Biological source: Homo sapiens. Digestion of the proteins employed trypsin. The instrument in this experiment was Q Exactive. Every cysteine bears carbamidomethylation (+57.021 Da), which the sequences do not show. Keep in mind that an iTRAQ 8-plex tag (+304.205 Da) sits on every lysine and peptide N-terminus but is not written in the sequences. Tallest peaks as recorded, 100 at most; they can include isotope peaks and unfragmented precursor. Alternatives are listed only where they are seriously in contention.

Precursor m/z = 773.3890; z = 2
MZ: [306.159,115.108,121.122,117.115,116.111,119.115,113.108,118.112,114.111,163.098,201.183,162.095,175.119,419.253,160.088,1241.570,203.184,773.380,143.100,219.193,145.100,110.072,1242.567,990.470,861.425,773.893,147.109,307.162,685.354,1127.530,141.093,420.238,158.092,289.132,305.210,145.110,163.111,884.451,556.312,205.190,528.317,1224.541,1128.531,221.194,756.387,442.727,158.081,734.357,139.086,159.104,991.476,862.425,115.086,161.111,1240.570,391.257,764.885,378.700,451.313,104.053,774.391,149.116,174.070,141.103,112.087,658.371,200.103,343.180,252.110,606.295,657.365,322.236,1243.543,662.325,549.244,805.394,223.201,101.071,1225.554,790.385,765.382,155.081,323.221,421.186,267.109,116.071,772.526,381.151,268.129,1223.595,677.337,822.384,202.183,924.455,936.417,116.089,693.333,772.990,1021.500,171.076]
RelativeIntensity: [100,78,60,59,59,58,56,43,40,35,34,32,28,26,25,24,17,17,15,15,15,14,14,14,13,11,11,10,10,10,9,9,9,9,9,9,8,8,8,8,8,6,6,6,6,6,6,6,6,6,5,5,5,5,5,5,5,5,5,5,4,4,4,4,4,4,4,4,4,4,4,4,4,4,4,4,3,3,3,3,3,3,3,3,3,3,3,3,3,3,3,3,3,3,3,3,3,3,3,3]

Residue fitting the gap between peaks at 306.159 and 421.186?
For a gap of 115.027, the match is aspartate (D), with residue mass 115.027.

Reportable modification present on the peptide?
No modification to report.

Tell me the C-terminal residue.
R (arginine).

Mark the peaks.
306.16	y2
115.11	reporter ion
121.12	reporter ion
117.12	reporter ion
116.11	reporter ion
119.12	reporter ion
113.11	reporter ion
118.11	reporter ion
114.11	reporter ion
175.12	y1
419.25	b1
110.07	H immonium
990.47	y8
861.43	y7
307.16	y2+i
685.35	b3
1127.53	y9
158.09	y1-NH3
289.13	y2-NH3
305.21	whole tag
884.45	b5
556.31	b2
528.32	a2
1128.53	y9+i
756.39	b4
442.73	b5^2
991.48	y8+i
862.43	y7+i
391.26	a1
764.89	precursor-NH3^2
104.05	M immonium
112.09	R-NH3 immonium
200.10	int AQ
657.37	a3
662.33	y5
549.24	y4
101.07	Q immonium
790.39	y6
765.38	precursor-NH3^2+i
421.19	y3
267.11	int HE
1223.60	b8-NH3
677.34	b9-H2O^2

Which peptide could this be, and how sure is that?
1. NHEAQIQDMR (almost certain, 99%)

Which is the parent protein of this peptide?
Myosin-10 (MYH10, P35580), residues 1189 to 1198.